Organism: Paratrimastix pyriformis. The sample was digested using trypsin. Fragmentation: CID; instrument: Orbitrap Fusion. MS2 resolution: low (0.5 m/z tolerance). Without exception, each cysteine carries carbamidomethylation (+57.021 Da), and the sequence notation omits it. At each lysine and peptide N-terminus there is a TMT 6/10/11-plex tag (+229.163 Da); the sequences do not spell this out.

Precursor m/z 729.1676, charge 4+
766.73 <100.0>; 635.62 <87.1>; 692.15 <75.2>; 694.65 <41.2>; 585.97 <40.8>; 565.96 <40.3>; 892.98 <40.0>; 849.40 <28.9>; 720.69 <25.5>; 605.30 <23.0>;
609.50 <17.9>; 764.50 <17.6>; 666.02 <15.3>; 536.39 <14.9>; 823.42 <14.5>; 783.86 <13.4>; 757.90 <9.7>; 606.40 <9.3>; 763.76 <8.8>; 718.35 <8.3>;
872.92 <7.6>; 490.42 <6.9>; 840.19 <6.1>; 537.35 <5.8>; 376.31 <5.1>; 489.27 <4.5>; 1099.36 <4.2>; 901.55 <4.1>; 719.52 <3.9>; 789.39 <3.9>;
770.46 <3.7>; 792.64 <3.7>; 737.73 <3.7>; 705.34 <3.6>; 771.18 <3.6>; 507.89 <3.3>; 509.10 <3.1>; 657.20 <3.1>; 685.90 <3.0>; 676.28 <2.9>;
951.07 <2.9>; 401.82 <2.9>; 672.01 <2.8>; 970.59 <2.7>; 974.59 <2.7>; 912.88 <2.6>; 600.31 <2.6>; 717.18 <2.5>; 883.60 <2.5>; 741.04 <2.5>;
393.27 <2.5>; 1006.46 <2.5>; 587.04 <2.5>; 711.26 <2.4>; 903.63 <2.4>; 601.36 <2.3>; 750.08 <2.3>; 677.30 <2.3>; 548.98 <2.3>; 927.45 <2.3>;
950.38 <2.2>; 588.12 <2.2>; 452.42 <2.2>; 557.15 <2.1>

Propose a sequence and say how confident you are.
{"YSGPAPVLGVVLGSGLSGVANAIDNK": 0.99}

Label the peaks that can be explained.
  376.31 y1 +K
  490.42 y2 +N
  605.30 y3 +D
  718.35 y4 +I
  789.39 y5 +A
  903.63 y6 +N
  974.59 y7 +A
  565.96 y9²⁺ +GV
  609.50 y10²⁺ +S
  666.02 y11²⁺ +L
  694.65 y12²⁺ +G
  766.73 y14²⁺ +GS
  823.42 y15²⁺ +L
  393.27 b1 +Y
  705.34 b5
  901.55 b7 +PV
  536.39 b9²⁺ +LG
  585.97 b10²⁺ +V
  635.62 b11²⁺ +V
  692.15 b12²⁺ +L
  720.69 b13²⁺ +G
  763.76 b14²⁺ +S
  849.40 b16²⁺ +GL
  892.98 b17²⁺ +S
  757.90 y14-NH3²⁺ or y14-H2O²⁺
  606.40 y3 M+1
  719.52 y4 M+1

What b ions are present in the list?
b1, b5, b7, b9, b10, b11, b12, b13, b14, b16 and b17.

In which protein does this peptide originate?
Purine nucleoside phosphorylase (PAPYR_1748, A0ABQ8UR69), residues 25 to 50.

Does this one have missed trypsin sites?
None present.

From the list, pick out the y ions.
y1, y2, y3, y4, y5, y6, y7, y9, y10, y11, y12, y14 and y15.